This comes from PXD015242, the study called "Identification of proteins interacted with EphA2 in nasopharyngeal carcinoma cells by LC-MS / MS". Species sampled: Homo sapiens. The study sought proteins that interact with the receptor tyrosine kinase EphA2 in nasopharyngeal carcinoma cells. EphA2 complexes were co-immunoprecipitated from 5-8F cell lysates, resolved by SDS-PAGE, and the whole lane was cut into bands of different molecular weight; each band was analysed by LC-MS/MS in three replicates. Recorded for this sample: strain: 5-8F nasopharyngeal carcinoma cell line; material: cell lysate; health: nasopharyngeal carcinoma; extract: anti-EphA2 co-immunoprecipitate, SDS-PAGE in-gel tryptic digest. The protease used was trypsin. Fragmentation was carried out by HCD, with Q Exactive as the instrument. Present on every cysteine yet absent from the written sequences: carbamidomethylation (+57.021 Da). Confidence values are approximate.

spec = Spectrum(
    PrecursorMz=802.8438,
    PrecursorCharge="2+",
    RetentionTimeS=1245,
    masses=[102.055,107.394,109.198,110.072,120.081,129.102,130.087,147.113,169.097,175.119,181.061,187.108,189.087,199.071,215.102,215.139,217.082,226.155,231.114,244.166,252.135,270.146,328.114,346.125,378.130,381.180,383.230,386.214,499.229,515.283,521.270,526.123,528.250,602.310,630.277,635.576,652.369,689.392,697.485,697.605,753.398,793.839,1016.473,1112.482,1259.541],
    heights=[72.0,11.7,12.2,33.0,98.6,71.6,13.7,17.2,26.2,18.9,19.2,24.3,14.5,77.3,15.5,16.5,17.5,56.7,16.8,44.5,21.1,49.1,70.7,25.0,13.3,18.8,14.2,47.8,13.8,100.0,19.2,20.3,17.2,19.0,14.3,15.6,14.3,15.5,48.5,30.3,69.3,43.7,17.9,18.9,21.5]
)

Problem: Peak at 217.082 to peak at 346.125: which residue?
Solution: The interval measures 129.043 and matches glutamate (E), residue mass 129.043.

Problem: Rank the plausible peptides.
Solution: ESEFDDEPKFM[+15.9949]SK, 99%

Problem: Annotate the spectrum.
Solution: 102.055 [a(1)+], 120.081 [F immonium], 129.102 [y(1)-H2O+], 130.087 [y(1)-NH3+], 147.113 [y(1)+], 189.087 [a(2)+], 199.071 [b(2)-H2O+], 217.082 [b(2)+], 226.155 [internal PK], 328.114 [b(3)-H2O+], 346.125 [b(3)+], 378.130 [internal FDD], 381.180 [y(3)+], 528.250 [y(4)+], 630.277 [y(10)++], 753.398 [y(6)+], 793.839 [precursor-H2O++], 1112.482 [y(9)+]

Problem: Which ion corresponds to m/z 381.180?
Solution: The peak at m/z 381.180 belongs to y(3)+, i.e. the last 3 residues (MSK), charge 1+.

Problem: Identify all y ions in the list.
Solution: y1, y3, y4, y6, y9 and y10.

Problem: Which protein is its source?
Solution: Thyroid hormone receptor-associated protein 3 (THRAP3, Q9Y2W1), residues 443 to 455.

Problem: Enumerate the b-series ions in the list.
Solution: b2 and b3.